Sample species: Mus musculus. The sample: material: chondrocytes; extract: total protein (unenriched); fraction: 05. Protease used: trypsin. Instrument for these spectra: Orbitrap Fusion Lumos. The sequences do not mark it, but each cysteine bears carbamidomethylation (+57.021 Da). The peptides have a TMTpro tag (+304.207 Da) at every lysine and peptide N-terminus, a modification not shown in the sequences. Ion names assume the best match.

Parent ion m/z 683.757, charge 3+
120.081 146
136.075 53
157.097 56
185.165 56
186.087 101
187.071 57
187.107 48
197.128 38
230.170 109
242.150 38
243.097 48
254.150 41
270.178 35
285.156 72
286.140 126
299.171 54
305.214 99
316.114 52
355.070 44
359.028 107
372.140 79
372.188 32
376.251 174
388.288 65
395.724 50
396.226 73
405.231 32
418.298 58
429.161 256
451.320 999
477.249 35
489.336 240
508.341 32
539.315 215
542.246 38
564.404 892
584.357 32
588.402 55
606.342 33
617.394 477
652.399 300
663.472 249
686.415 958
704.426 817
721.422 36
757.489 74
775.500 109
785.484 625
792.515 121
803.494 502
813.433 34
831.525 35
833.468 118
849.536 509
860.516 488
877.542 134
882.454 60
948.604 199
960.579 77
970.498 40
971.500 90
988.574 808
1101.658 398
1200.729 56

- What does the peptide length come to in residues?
  It contains 14 residues.

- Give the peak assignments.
  int VG (157.097), int GQ (186.087), int GE (187.071), int SV (187.107), int LQ (242.150), int VGQ (285.156), int VGE (286.140), int GQI (299.171), tag ion (305.214), int QSVG (372.188), b1 (376.251), y1 (451.320), b2 (489.336), y2 (564.404), b3 (617.394), y3 (663.472), b4-H2O (686.415), b4 (704.426), a5 (775.500), b5-H2O (785.484), y4 (792.515), b5 (803.494), y5-H2O (831.525), y5 (849.536), b6 (860.516), y6 (948.604), a7 (960.579), b7 (988.574), b8 (1101.658), b9 (1200.729)

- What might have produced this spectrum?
  ALQSVGQIVGEVLK
Confidence: confident

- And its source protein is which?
  26S proteasome regulatory subunit 10B (Psmc6, P62334), residues 49 to 62.

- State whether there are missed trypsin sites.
  The peptide contains none.

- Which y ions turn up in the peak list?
  y1, y2, y3, y4, y5 and y6.

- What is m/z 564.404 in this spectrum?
  m/z 564.404, ion y2, the last 2 residues (LK), charge 1+.